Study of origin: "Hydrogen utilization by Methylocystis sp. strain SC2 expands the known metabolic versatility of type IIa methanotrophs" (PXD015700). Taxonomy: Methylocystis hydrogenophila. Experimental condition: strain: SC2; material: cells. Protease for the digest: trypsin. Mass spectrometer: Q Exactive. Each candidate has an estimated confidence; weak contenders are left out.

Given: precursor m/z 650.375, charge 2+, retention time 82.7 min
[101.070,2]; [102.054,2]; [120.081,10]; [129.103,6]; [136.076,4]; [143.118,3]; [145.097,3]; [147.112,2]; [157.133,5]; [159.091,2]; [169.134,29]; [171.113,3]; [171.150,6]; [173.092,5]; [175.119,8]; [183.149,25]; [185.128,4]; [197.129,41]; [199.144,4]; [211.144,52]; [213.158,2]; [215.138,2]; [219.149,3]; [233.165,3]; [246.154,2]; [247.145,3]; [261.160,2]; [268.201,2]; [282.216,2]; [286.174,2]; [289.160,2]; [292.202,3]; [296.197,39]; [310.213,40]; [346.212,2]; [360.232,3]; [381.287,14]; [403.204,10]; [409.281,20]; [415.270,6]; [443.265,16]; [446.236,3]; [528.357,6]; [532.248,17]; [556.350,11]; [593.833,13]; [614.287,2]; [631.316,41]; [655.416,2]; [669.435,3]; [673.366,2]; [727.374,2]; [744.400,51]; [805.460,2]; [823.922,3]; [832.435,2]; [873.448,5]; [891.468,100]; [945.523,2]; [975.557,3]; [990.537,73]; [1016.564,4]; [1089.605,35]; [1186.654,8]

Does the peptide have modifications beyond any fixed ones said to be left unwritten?
No.

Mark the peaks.
- y1, 175.119
- y2, 289.160
- y3, 403.204
- y4, 532.248
- y5, 631.316
- y6, 744.400
- y7, 891.468
- y7²⁺, 446.236
- y8, 990.537
- y9, 1089.605
- y10, 1186.654
- y10²⁺, 593.833
- b2, 211.144
- b3, 310.213
- b4, 409.281
- b5, 556.350
- b6, 669.435
- y5-NH3, 614.287
- y6-NH3, 727.374
- b3-H2O, 292.202
- a2, 183.149
- a3, 282.216
- a4, 381.287
- a5, 528.357
- int. PV-CO, 169.134
- int. VV-CO, 171.150
- int. PV, 197.129
- int. VV, 199.144
- int. IV, 213.158
- int. VF-CO, 219.149
- int. FI-CO, 233.165
- int. VF, 247.145
- int. FI, 261.160
- int. PVV, 296.197
- int. VVF, 346.212
- int. PVVF, 443.265
- int. PVVFIV, 655.416
- Imm-E, 102.054
- Imm-F, 120.081

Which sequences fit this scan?
LPVVFIVENNR (almost certain, 99%)
Probably mixed in: LAHILAEGLGVEANLAEAR (3+), giving b2 185.128, y2 246.154, y6 673.366, b8 805.460, y8 873.448, b10 975.557